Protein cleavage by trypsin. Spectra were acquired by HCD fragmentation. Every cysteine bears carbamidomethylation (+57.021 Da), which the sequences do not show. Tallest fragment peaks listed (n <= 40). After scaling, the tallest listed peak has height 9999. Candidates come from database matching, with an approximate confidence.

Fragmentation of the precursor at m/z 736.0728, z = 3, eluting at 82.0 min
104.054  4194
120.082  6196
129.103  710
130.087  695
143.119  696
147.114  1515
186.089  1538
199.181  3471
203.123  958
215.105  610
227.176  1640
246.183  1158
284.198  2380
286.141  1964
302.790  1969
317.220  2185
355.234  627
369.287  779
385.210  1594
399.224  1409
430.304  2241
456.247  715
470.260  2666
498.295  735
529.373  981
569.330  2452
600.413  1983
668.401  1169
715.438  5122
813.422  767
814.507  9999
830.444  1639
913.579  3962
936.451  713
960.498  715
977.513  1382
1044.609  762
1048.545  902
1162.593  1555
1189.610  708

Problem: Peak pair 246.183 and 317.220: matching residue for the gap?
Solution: The residue mass of alanine (A) is 71.037, which matches the gap of 71.037.

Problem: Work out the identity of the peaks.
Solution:
  147.11 y1+ +K
  246.18 y2+ +V
  317.22 y3+ +A
  430.30 y4+ +L
  529.37 y5+ +V
  600.41 y6+ +A
  715.44 y7+ +D
  814.51 y8+ +V
  913.58 y9+ +V
  1044.61 y10+ +M
  227.18 b2+ +II
  284.20 b3+ +G
  830.44 b8+
  977.51 b9+ +F
  1048.55 b10+ +A
  1162.59 b11+ +N
  129.10 y1-H2O+
  130.09 y1-NH3+
  813.42 b8-NH3+
  199.18 a2+
  186.09 internal-AN
  215.11 internal-VD
  286.14 internal-VDA
  355.23 internal-AVLA
  385.21 internal-VVDA
  399.22 internal-DAVL
  104.05 Imm-M
  120.08 Imm-F

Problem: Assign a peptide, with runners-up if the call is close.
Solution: IIGINGDFFANMVVDAVLAVK
Reliability: 0.99